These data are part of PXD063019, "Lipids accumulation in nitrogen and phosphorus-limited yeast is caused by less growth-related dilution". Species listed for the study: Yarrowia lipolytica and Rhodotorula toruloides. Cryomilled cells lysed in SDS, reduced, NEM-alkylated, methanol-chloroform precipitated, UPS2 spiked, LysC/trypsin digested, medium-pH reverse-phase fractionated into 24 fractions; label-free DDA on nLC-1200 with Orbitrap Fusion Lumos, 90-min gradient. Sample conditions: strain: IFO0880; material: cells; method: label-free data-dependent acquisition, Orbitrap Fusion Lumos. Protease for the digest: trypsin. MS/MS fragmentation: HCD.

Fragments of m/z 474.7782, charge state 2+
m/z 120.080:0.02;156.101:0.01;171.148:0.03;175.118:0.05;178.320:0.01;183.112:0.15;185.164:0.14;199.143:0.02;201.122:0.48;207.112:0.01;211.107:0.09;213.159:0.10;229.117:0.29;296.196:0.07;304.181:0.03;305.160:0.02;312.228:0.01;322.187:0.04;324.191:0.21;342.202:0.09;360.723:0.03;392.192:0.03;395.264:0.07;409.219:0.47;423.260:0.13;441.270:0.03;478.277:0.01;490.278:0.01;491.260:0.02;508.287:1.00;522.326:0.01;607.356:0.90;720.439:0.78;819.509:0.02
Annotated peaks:
175.12: y(1) +R
322.19: y(2) +F
409.22: y(3) +S
508.29: y(4) +V
607.36: y(5) +V
304.18: y(5)^2+
720.44: y(6) +I
360.72: y(6)^2+
819.51: y(7) +V
229.12: b(2) +EV
342.20: b(3) +I
441.27: b(4) +V
305.16: y(2)-17
392.19: y(3)-17
490.28: y(4)-18
491.26: y(4)-17
211.11: b(2)-18
324.19: b(3)-18
423.26: b(4)-18
522.33: b(5)-18
201.12: a(2)
171.15: internal VV-28
185.16: internal VI-28
199.14: internal VV
213.16: internal VI
312.23: internal VIV
120.08: imm. F
Candidate: EVIVVSFR
ID confidence: 0.99
Mods: none
Backbone bonds with an ion: 7 of 7
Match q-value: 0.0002
Observed mass: 947.542 Da
Order not fixed by the main ion series: none